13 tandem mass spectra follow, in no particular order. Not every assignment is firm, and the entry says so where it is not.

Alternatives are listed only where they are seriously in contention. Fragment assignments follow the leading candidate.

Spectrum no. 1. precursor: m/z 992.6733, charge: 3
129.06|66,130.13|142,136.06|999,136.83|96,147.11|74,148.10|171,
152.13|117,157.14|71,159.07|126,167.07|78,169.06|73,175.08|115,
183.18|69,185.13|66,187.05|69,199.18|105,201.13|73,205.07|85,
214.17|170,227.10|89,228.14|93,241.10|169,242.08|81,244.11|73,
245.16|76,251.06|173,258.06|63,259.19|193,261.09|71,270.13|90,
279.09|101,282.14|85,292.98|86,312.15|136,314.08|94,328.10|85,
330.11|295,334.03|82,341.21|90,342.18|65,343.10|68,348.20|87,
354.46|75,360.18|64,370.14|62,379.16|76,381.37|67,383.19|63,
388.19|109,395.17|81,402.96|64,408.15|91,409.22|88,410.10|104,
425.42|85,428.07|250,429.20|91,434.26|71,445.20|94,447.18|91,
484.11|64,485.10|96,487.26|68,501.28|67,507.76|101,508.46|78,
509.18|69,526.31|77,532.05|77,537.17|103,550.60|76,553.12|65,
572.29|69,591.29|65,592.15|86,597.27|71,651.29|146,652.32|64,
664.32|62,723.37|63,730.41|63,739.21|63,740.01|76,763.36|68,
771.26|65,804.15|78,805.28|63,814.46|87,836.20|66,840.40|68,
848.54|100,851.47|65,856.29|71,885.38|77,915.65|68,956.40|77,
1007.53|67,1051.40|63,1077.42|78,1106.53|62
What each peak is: none
Match: unidentified
Neutral mass: 2974.998 Da

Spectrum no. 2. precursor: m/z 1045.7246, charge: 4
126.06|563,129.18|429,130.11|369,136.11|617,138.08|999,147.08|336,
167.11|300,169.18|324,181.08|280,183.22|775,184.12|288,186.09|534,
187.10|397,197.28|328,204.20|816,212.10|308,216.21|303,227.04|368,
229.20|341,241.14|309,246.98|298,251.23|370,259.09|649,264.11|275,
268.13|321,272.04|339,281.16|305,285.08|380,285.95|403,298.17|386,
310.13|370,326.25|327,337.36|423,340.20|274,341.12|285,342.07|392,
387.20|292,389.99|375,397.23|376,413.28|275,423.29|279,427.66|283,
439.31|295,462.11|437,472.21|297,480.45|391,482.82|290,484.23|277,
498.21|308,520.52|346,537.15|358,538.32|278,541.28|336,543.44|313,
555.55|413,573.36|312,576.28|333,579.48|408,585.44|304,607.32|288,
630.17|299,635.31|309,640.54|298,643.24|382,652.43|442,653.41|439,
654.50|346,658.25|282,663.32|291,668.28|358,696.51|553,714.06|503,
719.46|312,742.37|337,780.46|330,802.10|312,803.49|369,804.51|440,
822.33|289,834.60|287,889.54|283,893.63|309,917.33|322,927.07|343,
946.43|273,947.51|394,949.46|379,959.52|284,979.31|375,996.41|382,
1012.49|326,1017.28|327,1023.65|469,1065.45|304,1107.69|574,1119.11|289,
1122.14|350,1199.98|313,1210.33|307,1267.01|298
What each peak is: none
Match: no confident match
Neutral mass: 4178.869 Da

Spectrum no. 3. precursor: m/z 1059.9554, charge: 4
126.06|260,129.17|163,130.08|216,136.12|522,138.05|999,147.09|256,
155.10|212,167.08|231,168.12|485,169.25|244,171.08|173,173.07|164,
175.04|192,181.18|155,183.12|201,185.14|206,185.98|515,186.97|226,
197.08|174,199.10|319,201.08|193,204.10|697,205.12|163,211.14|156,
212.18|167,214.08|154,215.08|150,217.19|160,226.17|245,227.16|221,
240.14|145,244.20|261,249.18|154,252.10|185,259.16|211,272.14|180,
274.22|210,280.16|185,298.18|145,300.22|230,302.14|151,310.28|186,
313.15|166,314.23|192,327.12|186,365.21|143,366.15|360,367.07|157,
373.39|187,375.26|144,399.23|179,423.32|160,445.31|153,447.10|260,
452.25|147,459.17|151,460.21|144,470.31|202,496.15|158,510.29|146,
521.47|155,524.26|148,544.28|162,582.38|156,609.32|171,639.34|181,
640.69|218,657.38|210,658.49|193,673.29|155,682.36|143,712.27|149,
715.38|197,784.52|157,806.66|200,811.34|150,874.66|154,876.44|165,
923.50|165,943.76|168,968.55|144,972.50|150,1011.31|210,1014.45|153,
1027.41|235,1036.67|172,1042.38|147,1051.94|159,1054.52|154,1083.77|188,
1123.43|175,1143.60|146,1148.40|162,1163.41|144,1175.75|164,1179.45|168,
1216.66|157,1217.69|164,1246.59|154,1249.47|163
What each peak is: none
Match: no confident match
Neutral mass: 4235.792 Da

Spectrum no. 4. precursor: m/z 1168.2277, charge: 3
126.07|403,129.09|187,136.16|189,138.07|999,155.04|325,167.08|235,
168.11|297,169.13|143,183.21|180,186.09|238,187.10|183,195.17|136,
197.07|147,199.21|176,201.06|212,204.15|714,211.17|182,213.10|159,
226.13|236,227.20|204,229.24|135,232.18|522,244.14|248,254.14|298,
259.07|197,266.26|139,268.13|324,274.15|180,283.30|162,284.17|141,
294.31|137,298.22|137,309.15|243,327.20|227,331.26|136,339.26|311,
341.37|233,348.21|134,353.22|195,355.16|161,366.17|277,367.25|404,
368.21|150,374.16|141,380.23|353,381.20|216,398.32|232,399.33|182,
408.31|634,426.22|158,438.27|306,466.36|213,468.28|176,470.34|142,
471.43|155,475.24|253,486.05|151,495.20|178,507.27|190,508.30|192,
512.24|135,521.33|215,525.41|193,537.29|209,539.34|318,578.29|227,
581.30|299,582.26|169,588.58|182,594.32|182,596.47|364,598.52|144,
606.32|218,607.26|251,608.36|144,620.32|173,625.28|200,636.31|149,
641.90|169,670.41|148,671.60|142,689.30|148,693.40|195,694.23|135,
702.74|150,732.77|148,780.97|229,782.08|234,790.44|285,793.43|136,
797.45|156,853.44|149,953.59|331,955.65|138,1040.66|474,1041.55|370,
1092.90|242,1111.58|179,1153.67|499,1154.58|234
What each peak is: none
Match: none found
Neutral mass: 3501.661 Da

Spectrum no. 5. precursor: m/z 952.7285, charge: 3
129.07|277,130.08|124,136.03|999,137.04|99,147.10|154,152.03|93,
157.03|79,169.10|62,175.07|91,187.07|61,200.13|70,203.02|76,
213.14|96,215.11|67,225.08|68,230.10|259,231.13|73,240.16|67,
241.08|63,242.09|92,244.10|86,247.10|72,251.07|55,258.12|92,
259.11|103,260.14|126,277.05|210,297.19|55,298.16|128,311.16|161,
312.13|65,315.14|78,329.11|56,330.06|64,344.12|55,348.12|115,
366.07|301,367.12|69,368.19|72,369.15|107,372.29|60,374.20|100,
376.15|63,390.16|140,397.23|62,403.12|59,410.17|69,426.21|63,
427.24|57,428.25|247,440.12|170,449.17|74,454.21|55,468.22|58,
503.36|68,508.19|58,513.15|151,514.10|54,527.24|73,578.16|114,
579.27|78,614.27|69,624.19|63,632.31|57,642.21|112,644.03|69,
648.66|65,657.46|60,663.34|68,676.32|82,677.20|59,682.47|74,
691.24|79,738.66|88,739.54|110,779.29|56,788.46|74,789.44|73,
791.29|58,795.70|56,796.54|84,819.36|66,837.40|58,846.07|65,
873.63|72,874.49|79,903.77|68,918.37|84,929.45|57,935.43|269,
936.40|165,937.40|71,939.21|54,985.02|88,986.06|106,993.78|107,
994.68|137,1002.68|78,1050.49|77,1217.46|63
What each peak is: 129.07: y1-H2O+, 136.03: imm Y, 147.10: y1+, 175.07: a2+, 203.02: b2+, 242.09: y2-H2O+, 260.14: y2+, 348.12: b3-H2O+, 366.07: b3+, 367.12: b3+ isotope, 374.20: y3+, 468.22: y7++, 503.36: y4+, 513.15: b4+, 514.10: b4+ isotope, 624.19: b5-H2O+, 632.31: y5+, 642.21: b5+, 788.46: y6+, 903.77: b15++, 935.43: y7+, 936.40: y7+ isotope, 986.06: b17-H3PO4++, 1050.49: y8+
Match: SDYM(+15.99)EIQEGVNNS(+79.97)NEDFREENLK
Reliability: 99%
Neutral mass: 2855.164 Da
Residues the ladder does not order: S1-D2, I6-E15

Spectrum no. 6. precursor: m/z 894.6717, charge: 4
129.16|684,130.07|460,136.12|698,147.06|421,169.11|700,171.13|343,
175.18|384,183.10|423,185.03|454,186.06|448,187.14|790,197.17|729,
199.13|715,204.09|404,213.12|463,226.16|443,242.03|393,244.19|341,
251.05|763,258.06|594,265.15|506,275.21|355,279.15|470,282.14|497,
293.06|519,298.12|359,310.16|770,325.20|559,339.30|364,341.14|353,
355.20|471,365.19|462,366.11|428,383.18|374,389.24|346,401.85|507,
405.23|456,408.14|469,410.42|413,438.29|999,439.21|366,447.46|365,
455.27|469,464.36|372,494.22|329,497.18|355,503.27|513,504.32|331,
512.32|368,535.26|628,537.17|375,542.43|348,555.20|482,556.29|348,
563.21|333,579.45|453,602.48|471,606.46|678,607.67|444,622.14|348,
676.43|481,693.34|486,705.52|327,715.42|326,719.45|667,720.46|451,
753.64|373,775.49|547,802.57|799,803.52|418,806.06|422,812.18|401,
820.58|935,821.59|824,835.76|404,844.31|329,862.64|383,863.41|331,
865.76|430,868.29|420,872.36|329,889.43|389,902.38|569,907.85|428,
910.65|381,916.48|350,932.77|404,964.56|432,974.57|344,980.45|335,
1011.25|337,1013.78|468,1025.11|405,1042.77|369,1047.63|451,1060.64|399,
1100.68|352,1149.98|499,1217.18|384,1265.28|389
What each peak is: none
Match: unknown
Neutral mass: 3574.658 Da

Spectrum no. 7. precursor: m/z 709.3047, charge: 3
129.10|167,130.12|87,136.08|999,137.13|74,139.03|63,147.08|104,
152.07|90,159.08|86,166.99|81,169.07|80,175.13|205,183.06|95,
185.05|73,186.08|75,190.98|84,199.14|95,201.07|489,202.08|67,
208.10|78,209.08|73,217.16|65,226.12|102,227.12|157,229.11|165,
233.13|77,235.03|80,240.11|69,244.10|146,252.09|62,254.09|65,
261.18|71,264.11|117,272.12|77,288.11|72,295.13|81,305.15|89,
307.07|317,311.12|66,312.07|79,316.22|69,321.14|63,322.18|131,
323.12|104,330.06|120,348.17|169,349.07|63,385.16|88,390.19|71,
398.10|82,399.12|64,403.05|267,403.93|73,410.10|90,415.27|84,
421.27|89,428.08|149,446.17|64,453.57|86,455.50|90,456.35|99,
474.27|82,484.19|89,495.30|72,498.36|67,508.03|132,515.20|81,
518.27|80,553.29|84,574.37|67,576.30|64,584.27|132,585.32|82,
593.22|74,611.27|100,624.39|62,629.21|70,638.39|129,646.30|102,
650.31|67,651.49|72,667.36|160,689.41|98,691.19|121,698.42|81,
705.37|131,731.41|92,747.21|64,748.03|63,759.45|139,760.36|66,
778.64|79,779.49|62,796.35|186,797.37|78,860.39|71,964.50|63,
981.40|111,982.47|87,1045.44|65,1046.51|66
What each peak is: 136.08: imm Y, 175.13: y1+, 201.07: a2+, 229.11: b2+, 288.11: a3+, 305.15: y2-NH3+, 316.22: b3+, 322.18: y2+, 385.16: b4-H2O+, 421.27: y3+, 584.27: y4+, 667.36: b6+, 689.41: b13-H2O++, 698.42: b13++, 731.41: y5+, 860.39: y6+, 1045.44: y8+
Match: DLSSS(+79.97)PPGPYGQEM(+15.99)YVFR
Reliability: 75%
Other contenders: DLSSSPPGPY(+79.97)GQEM(+15.99)YVFR, probability 20%; DLSS(+79.97)SPPGPYGQEM(+15.99)YVFR, probability 5%
Neutral mass: 2124.892 Da

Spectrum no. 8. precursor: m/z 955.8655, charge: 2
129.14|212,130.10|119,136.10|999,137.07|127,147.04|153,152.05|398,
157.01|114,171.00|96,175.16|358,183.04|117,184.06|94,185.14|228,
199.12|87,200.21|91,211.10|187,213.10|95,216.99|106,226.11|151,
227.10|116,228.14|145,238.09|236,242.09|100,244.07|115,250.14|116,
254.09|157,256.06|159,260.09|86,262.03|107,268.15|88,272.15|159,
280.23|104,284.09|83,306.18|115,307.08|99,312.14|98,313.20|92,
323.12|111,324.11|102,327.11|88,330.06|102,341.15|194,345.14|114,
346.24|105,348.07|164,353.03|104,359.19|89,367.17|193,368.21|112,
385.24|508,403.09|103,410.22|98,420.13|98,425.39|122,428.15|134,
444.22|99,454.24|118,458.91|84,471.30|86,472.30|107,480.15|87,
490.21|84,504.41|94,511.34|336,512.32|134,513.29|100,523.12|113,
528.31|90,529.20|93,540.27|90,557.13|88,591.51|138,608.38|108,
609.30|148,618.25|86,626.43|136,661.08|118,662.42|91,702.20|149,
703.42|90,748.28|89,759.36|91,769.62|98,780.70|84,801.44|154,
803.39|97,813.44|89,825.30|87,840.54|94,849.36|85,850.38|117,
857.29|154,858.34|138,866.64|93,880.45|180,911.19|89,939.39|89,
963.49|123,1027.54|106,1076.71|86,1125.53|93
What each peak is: 175.16: y1+, 183.04: a2+, 211.10: b2+, 280.23: b3-H3PO4+, 367.17: b4-H3PO4+ or y3-H2O+, 385.24: y3+, 454.24: b5-H3PO4+ or y4-H3PO4+, 511.34: y5-H3PO4+, 512.32: y5-H3PO4+ isotope, 609.30: y5+, 626.43: y6-H3PO4+, 939.39: y8+
Match: LPS(+79.97)SSSEM(+15.99)GSQDGS(+79.97)PLR
Reliability: 35%
Other contenders: LPSS(+79.97)SSEM(+15.99)GSQDGS(+79.97)PLR, probability 25%; LPSSSS(+79.97)EM(+15.99)GSQDGS(+79.97)PLR, probability 20%; LPSSS(+79.97)SEM(+15.99)GSQDGS(+79.97)PLR, probability 5%
Neutral mass: 1909.716 Da

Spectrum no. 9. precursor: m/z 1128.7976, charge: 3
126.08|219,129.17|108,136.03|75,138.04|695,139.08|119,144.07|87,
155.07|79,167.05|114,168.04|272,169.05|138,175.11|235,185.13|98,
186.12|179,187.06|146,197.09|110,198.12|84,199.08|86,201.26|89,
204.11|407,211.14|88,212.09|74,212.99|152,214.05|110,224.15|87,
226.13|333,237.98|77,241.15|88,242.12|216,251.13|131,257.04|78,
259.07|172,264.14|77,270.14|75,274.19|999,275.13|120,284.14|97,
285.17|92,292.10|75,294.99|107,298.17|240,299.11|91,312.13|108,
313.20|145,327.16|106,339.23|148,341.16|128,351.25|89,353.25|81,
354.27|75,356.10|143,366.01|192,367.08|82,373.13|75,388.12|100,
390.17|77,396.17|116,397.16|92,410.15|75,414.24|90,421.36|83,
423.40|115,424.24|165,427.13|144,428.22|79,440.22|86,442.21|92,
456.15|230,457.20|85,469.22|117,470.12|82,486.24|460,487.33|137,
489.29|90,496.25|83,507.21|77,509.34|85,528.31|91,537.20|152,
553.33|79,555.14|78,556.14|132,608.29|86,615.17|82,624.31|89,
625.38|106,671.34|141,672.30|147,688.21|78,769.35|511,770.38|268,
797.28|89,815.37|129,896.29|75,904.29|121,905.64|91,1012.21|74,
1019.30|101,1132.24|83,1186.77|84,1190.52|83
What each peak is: none
Match: none found
Neutral mass: 3383.371 Da

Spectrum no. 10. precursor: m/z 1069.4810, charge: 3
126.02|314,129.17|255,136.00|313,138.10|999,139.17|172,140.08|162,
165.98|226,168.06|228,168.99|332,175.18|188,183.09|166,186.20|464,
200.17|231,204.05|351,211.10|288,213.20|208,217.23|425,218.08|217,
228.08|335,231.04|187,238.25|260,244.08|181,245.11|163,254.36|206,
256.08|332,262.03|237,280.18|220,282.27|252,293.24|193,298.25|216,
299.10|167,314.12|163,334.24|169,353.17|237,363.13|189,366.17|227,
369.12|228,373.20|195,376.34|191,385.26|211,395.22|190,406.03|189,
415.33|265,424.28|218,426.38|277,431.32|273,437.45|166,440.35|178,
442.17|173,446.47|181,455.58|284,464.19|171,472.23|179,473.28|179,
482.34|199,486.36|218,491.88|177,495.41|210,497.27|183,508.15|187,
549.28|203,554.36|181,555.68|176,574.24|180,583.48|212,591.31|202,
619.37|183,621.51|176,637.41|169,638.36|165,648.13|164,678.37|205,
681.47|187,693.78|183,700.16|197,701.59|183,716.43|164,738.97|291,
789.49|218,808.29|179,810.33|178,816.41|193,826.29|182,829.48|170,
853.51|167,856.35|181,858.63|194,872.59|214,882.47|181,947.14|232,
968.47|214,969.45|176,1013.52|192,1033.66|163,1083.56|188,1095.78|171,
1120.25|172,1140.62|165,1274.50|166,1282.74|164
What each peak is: none
Match: unknown
Neutral mass: 3205.421 Da

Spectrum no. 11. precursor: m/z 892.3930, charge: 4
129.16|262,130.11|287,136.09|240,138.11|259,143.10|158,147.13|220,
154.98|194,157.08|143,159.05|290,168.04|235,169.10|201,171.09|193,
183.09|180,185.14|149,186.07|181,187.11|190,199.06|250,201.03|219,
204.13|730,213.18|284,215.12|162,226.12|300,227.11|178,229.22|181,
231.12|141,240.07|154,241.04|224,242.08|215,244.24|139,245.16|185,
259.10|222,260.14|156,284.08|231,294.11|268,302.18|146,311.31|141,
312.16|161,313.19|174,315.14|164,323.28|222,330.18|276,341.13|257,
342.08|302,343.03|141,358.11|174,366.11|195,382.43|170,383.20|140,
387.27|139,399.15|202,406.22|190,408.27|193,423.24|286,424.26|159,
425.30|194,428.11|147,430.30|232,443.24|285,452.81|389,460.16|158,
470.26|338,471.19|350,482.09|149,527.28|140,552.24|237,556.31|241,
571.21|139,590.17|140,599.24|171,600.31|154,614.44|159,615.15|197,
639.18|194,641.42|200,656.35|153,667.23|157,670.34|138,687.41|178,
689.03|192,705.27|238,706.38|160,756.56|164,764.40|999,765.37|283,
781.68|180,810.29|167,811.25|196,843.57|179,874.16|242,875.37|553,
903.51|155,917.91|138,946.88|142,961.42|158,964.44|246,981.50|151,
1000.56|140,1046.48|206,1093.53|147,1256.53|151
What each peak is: none
Match: no reliable match
Neutral mass: 3565.543 Da

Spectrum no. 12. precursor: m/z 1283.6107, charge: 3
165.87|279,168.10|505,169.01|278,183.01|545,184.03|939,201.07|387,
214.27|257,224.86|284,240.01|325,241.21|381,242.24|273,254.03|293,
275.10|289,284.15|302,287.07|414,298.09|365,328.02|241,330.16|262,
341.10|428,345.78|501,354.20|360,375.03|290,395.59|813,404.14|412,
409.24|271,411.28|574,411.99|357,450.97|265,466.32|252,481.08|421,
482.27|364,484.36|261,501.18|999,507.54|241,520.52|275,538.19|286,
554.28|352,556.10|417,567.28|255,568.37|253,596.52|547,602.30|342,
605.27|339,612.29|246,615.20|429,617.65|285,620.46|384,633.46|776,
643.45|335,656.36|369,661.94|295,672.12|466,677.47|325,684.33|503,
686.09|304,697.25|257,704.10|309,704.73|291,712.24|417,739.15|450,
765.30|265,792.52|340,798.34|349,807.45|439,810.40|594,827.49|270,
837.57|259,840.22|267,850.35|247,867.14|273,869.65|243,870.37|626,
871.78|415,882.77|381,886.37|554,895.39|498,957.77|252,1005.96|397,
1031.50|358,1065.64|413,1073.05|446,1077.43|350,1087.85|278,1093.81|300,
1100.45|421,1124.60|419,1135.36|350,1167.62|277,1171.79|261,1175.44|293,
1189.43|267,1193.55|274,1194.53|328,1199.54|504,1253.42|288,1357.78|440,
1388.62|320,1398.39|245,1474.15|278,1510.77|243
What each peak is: none
Match: none found
Neutral mass: 3847.810 Da

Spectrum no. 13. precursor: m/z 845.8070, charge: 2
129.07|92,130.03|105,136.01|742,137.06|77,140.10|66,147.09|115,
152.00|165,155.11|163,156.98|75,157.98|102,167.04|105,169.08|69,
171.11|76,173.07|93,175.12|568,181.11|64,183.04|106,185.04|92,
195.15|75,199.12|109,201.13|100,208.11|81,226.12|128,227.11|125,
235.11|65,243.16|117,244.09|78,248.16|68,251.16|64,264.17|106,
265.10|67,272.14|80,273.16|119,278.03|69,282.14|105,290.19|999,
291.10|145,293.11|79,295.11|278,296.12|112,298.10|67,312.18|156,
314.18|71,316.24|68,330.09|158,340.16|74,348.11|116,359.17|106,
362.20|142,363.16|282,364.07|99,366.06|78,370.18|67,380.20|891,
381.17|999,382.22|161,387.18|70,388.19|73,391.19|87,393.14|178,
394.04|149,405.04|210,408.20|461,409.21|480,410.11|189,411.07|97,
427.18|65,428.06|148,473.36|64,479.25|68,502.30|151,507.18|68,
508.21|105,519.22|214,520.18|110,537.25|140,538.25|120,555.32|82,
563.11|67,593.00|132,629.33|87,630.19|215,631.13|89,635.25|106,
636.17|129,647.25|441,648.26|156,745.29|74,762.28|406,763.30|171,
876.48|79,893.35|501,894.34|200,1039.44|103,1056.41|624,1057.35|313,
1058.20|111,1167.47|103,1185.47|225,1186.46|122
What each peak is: 136.01: imm Y, 175.12: y1+, 208.11: b2-H2O+, 226.12: b2+, 272.14: y2-H2O+, 273.16: y2-NH3+, 290.19: y2+, 295.11: b3-H3PO4+, 387.18: y3-H2O+, 388.19: y3-NH3+, 393.14: b3+, 405.04: y3+, 408.20: b4-H3PO4+, 519.22: y4+, 537.25: b5-H3PO4+, 635.25: b5+, 647.25: y5+, 648.26: y5+ isotope, 745.29: y6-NH3+, 762.28: y6+, 763.30: y6+ isotope, 893.35: y7+, 894.34: y7+ isotope, 1056.41: y8+, 1057.35: y8+ isotope, 1167.47: y9-H2O+, 1185.47: y9+, 1186.46: y9+ isotope
Match: (-17.03)-QNS(+79.97)LEYMDQNDDR
Reliability: 99%
Neutral mass: 1689.599 Da
Residues the ladder does not order: Q1-N2

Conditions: The sample material stems from Mus musculus. Acquisition was done on Orbitrap Fusion Lumos. MS2 resolution: low (0.5 m/z tolerance).